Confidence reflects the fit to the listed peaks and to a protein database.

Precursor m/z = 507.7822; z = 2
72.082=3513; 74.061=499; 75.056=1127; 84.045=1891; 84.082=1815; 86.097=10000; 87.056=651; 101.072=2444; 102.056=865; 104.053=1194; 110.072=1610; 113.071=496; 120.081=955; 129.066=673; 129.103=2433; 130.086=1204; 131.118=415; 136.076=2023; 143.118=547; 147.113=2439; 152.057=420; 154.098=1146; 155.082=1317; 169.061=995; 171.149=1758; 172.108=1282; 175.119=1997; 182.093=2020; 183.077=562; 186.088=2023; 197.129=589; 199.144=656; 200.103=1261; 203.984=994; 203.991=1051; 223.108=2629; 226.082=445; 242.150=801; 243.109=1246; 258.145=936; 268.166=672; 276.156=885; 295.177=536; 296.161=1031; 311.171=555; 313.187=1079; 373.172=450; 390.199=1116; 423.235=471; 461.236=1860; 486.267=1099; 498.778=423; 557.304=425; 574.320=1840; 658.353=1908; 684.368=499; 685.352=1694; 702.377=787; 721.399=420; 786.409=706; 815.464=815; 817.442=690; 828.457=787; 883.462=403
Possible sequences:
#1 QAIQLANEK | 0.99
Molecular formula: C43H75N13O15
Calculated monoisotopic mass: 1013.5506 Da
Precursor mass error: -0.7 ppm
Share of listed intensity explained: 57%
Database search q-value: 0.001
Order taken from the database: Q1-A2
Fragment matches:
| m/z | ion |
|---|---|
| 147.113 | y1 +K |
| 276.156 | y2 +E |
| 390.199 | y3 +N |
| 461.236 | y4 +A |
| 574.320 | y5 +L |
| 702.377 | y6 +Q |
| 815.464 | y7 +I |
| 200.103 | b2 +QA |
| 313.187 | b3 +I |
| 129.103 | y1-H2O |
| 130.086 | y1-NH3 |
| 258.145 | y2-H2O |
| 373.172 | y3-NH3 |
| 684.368 | y6-H2O |
| 685.352 | y6-NH3 |
| 182.093 | b2-H2O |
| 183.077 | b2-NH3 |
| 295.177 | b3-H2O |
| 296.161 | b3-NH3 |
| 423.235 | b4-H2O |
| 721.399 | b7-H2O |
| 101.072 | a1 |
| 172.108 | a2 |
| 498.778 | prec-H2O++ |
| 186.088 | internal AN |
| 242.150 | internal IQ |
| 84.045 | immonium E-H2O |
| 84.082 | immonium K-NH3 |
| 86.097 | immonium L/I |
| 87.056 | immonium N |
| 102.056 | immonium E |

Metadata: Proteins were subjected to digestion with trypsin. Which instrument? Q Exactive.